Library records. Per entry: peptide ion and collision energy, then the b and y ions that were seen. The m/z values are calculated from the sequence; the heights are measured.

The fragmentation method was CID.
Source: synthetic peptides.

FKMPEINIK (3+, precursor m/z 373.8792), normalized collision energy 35
147.1128	7	y1+
187.6235	1	y3++
204.1092	4	b3++
244.1656	11	y4++
252.6356	1	b4++
260.1969	8	y2+
276.1707	12	b2+
317.1569	59	b5++
357.2133	43	y6++
374.2398	1	y3+
407.2112	10	b3+
422.7335	21	y7++
430.7204	4	b7++
486.7810	35	y8++
487.2624	100	b8++
487.3239	100	y4+
504.2639	4	b4+
616.3665	8	y5+
633.3065	18	b5+
713.4192	7	y6+
746.3906	1	b6+
844.4597	2	y7+
860.4335	2	b7+

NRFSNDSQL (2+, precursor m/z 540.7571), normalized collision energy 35
253.1295	1	b4++
260.1605	9	y2+
271.1513	21	b2+
310.1510	1	b5++
347.1925	8	y3+
367.6645	5	b6++
411.1805	22	b7++
418.2197	8	b3+
462.2195	7	y4+
475.2097	100	b8++
483.7356	1	y8++
505.2518	11	b4+
576.2624	5	y5+
619.2947	13	b5+
663.2944	5	y6+
734.3217	23	b6+
810.3629	21	y7+
821.3536	30	b7+
949.4122	21	b8+
966.4639	1	y8+

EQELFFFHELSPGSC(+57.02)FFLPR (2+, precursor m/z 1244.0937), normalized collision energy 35
385.2558	2	y3+
387.1510	1	b3+
500.2351	1	b4+
532.3242	2	y4+
584.2844	1	y10++
640.8264	1	y11++
647.3035	2	b5+
660.8166	1	b10++
679.3926	3	y5+
704.3326	1	b11++
705.3477	1	y12++
752.8590	1	b12++
781.3698	1	b13++
794.3719	3	b6+
824.8857	1	b14++
839.4233	5	y6+
847.4114	2	y14++
926.4553	3	y7+
941.4404	3	b7+
978.4352	1	b16++
983.4767	5	y8+
994.4798	3	y16++
1051.0219	6	y17++
1051.9695	17	b17++
1078.4993	12	b8+
1080.5295	100	y9+
1157.0378	1	b19++
1167.5615	62	y10+
1207.5419	17	b9+
1280.6456	36	y11+
1320.6259	22	b10+
1407.6580	25	b11+
1409.6882	42	y12+
1504.7107	1	b12+
1546.7471	41	y13+
1561.7322	1	b13+
1648.7642	1	b14+
1693.8156	21	y14+
1808.7948	1	b15+
1840.8839	10	y15+
1955.8633	1	b16+
1987.9524	2	y16+

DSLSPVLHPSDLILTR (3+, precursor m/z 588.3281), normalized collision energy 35
175.1190	1	y1+
195.1290	1	y3++
203.0663	3	b2+
276.1666	1	y2+
316.1503	3	b3+
365.7265	1	y6++
389.2507	1	y3+
403.1823	11	b4+
425.2269	1	b8++
457.7689	3	y8++
500.2351	1	b5+
502.3347	1	y4+
517.2693	1	b10++
526.2984	6	y9++
574.7828	1	b11++
582.8404	1	y10++
599.3035	1	b6+
615.4188	1	y5+
631.3248	1	b12++
632.3746	2	y11++
680.9010	100	y12++
687.8668	1	b13++
712.3876	1	b7+
724.4170	92	y13++
730.4457	1	y6+
744.4089	1	b14++
780.9590	37	y14++
817.4778	1	y7+
824.4750	1	y15++
849.4465	1	b8+
914.5306	2	y8+
946.4993	1	b9+
1033.5312	1	b10+
1051.5895	1	y9+
1148.5582	1	b11+
1164.6736	1	y10+
1261.6423	1	b12+
1263.7419	1	y11+

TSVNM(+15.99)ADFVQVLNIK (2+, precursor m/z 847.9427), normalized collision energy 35
260.1969	10	y2+
288.1554	1	b3+
374.2398	49	y3+
402.1983	5	b4+
487.3239	75	y4+
538.3110	3	y9++
549.2337	12	b5+
586.3923	47	y5+
620.2708	8	b6+
647.3472	6	y11++
704.3687	75	y12++
714.4509	100	y6+
735.2978	34	b7+
753.9029	55	y13++
797.4189	12	y14++
813.5193	61	y7+
882.3662	10	b8+
960.5877	52	y8+
981.4346	22	b9+
1075.6146	73	y9+
1109.4932	15	b10+
1146.6517	70	y10+
1208.5616	30	b11+
1293.6871	22	y11+
1321.6456	31	b12+
1407.7301	21	y12+
1435.6886	14	b13+
1506.7985	1	y13+
1548.7727	12	b14+
1593.8304	1	y14+

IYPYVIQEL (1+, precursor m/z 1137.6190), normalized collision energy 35
374.2074	1	b3+
389.2031	2	y3+
502.2871	4	y4+
537.2708	2	b4+
601.3555	20	y5+
636.3392	28	b5+
749.4232	40	b6+
764.4189	5	y6+
861.4716	100	y7+
877.4818	28	b7+
1006.5244	71	b8+
1024.5350	3	y8+

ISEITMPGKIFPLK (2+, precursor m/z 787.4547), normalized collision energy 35
260.1969	1	y2+
330.1660	7	b3+
357.2496	13	y3+
443.2500	3	b4+
450.2893	3	y8++
479.2573	1	b9++
504.3181	8	y4+
515.8095	1	y9++
544.2977	19	b5+
566.3334	3	y10++
609.3336	1	b11++
617.4021	4	y5+
622.8754	12	y11++
675.3382	9	b6+
687.3967	14	y12++
714.4020	2	b13++
730.9127	15	y13++
745.4971	3	y6+
772.3909	3	b7+
802.5186	3	y7+
829.4124	1	b8+
899.5713	100	y8+
957.5074	2	b9+
1030.6118	23	y9+
1070.5914	7	b10+
1131.6594	34	y10+
1217.6599	13	b11+
1244.7435	3	y11+
1314.7126	1	b12+
1373.7861	1	y12+
1427.7966	3	b13+
1460.8181	1	y13+

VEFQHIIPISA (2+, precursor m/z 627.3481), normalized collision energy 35
177.0870	1	y2+
229.1183	1	b2+
290.1711	1	y3+
376.1867	1	b3+
387.2238	72	y4+
434.2398	1	b7++
482.7662	6	b8++
500.3079	3	y5+
504.2453	1	b4+
513.2925	1	y9++
539.3082	10	b9++
582.8242	18	b10++
613.3920	1	y6+
641.3042	1	b5+
750.4509	1	y7+
754.3882	3	b6+
867.4723	100	b7+
878.5094	1	y8+
964.5251	1	b8+
1025.5779	2	y9+
1077.6091	14	b9+

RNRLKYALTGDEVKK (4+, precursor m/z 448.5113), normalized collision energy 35
136.0793	1	b2++
138.1075	1	y2++
143.0890	1	b3+++
147.1128	9	y1+
168.4444	1	y4+++
187.6417	5	y3++
214.1299	3	b3++
252.1630	10	y4++
259.4765	1	y7+++
270.6719	2	b4++
271.1513	2	b2+
275.2078	8	y2+
297.1712	1	y8+++
301.5155	3	b7+++
309.6765	14	y5++
334.7194	5	b5++
338.1872	29	y6++
339.2102	21	b8+++
372.8927	9	b9+++
374.2762	22	y3+
375.2047	4	y10+++
388.7111	33	y7++
391.8999	13	b10+++
416.2510	12	b6++
417.9030	1	y11+++
427.2524	4	b3+
430.2422	63	b11+++
451.7696	7	b7++
455.5977	1	y12+++
473.2564	19	b12+++
480.7717	7	y9++
503.3188	27	y4+
506.2792	4	b13+++
507.6313	4	y13+++
508.3116	100	b8++
540.3365	3	b4+
545.6457	2	y14+++
548.9775	22	b14+++
558.8354	26	b9++
562.3033	2	y10++
587.3462	27	b10++
618.3457	21	y5+
626.3508	1	y11++
644.8597	43	b11++
668.4315	1	b5+
675.3672	58	y6+
682.8928	2	y12++
709.3810	38	b12++
758.9152	31	b13++
760.9434	1	y13++
776.4149	23	y7+
831.4948	1	b6+
889.4989	1	y8+
902.5319	1	b7+
960.5360	1	y9+
1123.5994	1	y10+

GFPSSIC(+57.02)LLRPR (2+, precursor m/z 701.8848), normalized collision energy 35
205.0972	1	b2+
272.1717	15	y2+
302.1499	1	b3+
389.1819	1	b4+
407.7394	2	y6++
428.2728	4	y3+
464.2815	5	y7++
476.2140	1	b5+
507.7975	5	y8++
541.3569	5	y4+
551.3135	1	y9++
589.2980	2	b6+
599.8399	100	y10++
654.4410	6	y5+
673.3741	10	y11++
749.3287	1	b7+
814.4716	10	y6+
862.4128	1	b8+
927.5557	12	y7+
975.4968	2	b9+
1014.5877	2	y8+
1101.6198	3	y9+
1131.5979	19	b10+
1198.6725	3	y10+
1228.6506	3	b11+
1345.7408	1	y11+

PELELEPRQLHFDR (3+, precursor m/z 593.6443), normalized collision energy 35
175.1190	6	y1+
219.1108	1	y3++
227.1026	11	b2+
290.1459	1	y2+
340.1867	5	b3+
344.1823	1	y5++
408.2116	1	y6++
437.2143	2	y3+
469.2293	5	b4+
482.7585	3	b8++
486.2621	3	y7++
534.7885	66	y8++
546.7878	4	b9++
574.2732	5	y4+
582.3134	11	b5+
599.3098	1	y9++
655.8518	22	y10++
671.8593	2	b11++
687.3573	5	y5+
711.3560	15	b6+
720.3731	28	y11++
745.3936	3	b12++
776.9152	100	y12++
802.9070	29	b13++
808.4087	2	b7+
815.4158	1	y6+
841.4365	26	y13++
964.5098	1	b8+
971.5170	1	y7+
1068.5697	1	y8+
1092.5684	1	b9+
1205.6525	1	b10+
1342.7114	1	b11+

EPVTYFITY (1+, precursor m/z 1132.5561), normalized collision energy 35
326.1711	1	b3+
396.2129	1	y3+
427.2187	2	b4+
543.2813	4	y4+
590.2820	20	b5+
706.3447	4	y5+
737.3505	48	b6+
807.3923	9	y6+
850.4345	100	b7+
906.4608	2	y7+
951.4822	43	b8+
1003.5135	1	y8+

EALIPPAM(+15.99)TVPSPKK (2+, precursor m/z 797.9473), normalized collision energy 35
275.2078	1	y2+
314.1711	11	b3+
372.2605	1	y3+
427.2551	10	b4+
452.2520	1	y8++
459.2926	1	y4+
524.3079	1	b5+
536.2970	3	y10++
556.3453	7	y5+
584.8234	91	y11++
641.3654	11	y12++
655.4138	1	y6+
692.3978	1	b7+
697.9074	3	y13++
733.4260	9	y14++
756.4614	3	y7+
839.4332	1	b8+
903.4968	2	y8+
940.4808	1	b9+
974.5339	1	y9+
1039.5492	19	b10+
1071.5867	4	y10+
1136.6021	1	b11+
1168.6394	100	y11+
1223.6340	1	b12+
1281.7235	2	y12+
1320.6868	1	b13+
1394.8076	1	y13+
1448.7817	1	b14+
1465.8447	2	y14+

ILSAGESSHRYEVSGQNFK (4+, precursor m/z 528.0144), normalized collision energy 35
147.1128	1	y1+
204.6157	1	y3++
227.1754	100	b2+
294.1812	1	y2+
297.1557	2	y5++
314.2074	6	b3+
340.6718	7	y6++
385.2445	2	b4+
390.2060	3	y7++
401.2035	2	b11+++
408.2242	3	y3+
441.7194	4	b9++
442.2660	2	b5+
444.2177	4	b12+++
455.5617	4	y11+++
477.2405	11	b13+++
484.5724	9	y12+++
506.2512	33	b14+++
513.5831	28	y13+++
536.2589	3	y9++
536.2827	3	y4+
556.5972	5	y14+++
571.3086	5	b6+
593.3042	16	y5+
599.2834	56	y16+++
605.9589	3	b17+++
614.3094	10	y10++
628.2941	21	y17+++
654.9817	16	b18+++
658.3406	7	b7+
680.3362	19	y6+
682.8389	14	y11++
715.3572	5	b13++
726.3549	9	y12++
745.3727	1	b8+
758.8732	1	b14++
769.8710	6	y13++
779.4046	7	y7+
787.3839	1	b15++
834.3923	3	y14++
851.4132	1	b16++
862.9030	7	y15++
882.4316	1	b9+
908.4346	3	b17++
908.4472	3	y8+
998.4796	1	y18++
1071.5105	1	y9+